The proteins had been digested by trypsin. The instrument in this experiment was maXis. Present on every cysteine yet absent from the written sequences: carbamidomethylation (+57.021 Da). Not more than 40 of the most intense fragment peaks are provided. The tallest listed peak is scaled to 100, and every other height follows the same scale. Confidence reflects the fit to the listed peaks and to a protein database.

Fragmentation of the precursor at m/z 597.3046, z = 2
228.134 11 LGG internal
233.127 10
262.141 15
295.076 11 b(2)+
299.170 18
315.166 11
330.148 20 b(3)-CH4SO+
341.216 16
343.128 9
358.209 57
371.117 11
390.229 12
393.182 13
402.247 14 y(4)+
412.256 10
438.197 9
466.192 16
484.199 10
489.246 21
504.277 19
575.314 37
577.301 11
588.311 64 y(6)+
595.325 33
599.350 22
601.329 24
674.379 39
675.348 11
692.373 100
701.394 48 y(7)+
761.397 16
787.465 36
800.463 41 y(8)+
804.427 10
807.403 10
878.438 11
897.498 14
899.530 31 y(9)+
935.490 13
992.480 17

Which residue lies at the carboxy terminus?
Arginine, i.e. R.

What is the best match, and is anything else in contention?
- M(+15.99)M(+15.99)VVLGELGGR (0.99)

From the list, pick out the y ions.
y4, y6, y7, y8 and y9.

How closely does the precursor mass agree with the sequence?
The theoretical m/z is 597.3045, which gives an error of +0.2 ppm.

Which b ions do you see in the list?
b2.

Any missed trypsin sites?
The peptide contains none.